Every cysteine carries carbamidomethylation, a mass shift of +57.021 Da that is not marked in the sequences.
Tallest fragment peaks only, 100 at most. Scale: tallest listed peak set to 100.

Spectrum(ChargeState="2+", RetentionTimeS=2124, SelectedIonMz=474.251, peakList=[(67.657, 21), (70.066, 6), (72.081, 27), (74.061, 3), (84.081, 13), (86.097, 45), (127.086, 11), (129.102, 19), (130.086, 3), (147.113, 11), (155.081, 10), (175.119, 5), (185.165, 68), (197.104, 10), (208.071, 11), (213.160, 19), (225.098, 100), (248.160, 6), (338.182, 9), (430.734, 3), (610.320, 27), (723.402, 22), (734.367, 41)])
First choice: SHIGYAATK (0.99)
Modified residues: none
Elemental formula: C42H66N12O13
Monoisotopic mass: 946.4872 Da
Intensity explained: 55%
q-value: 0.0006
Protein: Dihydromonapterin reductase (folM, Q88E36)
Location: 149-157
What each peak is:
b2 225.098
imm. L/I 86.097
y6 610.320
y7 723.402
y1-H2O 129.102
imm. K-NH3 84.081
y1 147.113
a2 197.104
b3 338.182
y2 248.160
y8²⁺ 430.734
imm. T 74.061
y1-NH3 130.086

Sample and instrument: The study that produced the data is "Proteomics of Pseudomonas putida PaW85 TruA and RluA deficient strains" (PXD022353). Sample from Pseudomonas putida KT2440. Conditions of this sample: strain: PaW85 (KT2440 isogenic); material: whole cells; genotype: wild type; medium: M9 glucose + casamino acids; time: mid-log phase. Protease used: trypsin. The mass spectrometer was LTQ Orbitrap XL.